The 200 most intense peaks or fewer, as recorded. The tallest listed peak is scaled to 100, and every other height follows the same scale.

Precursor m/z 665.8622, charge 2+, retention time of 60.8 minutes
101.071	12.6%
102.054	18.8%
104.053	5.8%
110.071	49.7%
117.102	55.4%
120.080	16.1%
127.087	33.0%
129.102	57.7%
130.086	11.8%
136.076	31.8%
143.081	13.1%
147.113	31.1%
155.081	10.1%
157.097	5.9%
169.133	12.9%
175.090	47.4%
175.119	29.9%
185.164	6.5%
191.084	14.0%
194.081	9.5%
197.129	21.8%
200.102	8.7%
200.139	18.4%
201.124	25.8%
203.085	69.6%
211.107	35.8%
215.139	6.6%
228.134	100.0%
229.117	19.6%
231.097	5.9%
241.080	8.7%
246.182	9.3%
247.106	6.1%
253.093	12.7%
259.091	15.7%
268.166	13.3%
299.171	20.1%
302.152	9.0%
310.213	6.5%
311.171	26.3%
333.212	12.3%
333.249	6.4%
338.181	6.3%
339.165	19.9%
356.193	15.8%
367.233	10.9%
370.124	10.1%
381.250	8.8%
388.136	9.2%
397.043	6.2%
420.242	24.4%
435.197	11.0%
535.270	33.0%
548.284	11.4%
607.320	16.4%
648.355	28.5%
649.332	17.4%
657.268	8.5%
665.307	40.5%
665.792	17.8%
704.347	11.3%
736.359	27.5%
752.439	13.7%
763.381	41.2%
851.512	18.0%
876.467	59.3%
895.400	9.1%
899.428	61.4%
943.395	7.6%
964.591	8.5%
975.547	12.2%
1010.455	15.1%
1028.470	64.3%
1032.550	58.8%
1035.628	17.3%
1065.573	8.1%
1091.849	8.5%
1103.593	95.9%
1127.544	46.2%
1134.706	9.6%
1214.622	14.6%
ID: VQAGVLDIDSSVK [very high]
Modifications: none | Calculated monoisotopic mass: 1329.7140 Da | Precursor mass error: -3.1 ppm | Matched intensity: 40%
Assignments:
101.07,Q immonium
129.10,y1-H2O
130.09,y1-NH3
147.11,y1
200.14,a2
211.11,b2-NH3
228.13,b2
246.18,y2
299.17,b3
333.21,y3
338.18,b4-H2O
339.17,b4-NH3
356.19,b4
420.24,y4
535.27,y5
607.32,y12-H2O(2+)
648.36,y6
763.38,y7
876.47,y8
975.55,y9
1032.55,y10
1103.59,y11
1214.62,y12-NH3

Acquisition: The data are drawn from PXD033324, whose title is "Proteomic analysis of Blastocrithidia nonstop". Proteomic analysis of the trypanosomatid Blastocrithidia nonstop (strain p57), which uses an unusual genetic code, was carried out to confirm that in-frame stop codons are translated. there are no comparison groups. The sample: organism: Blastocrithidia nonstop; strain: p57; material: cells; extract: tryptic peptides (FASP). The proteins had been digested by trypsin. How were the spectra acquired? On LTQ Orbitrap Elite, using HCD.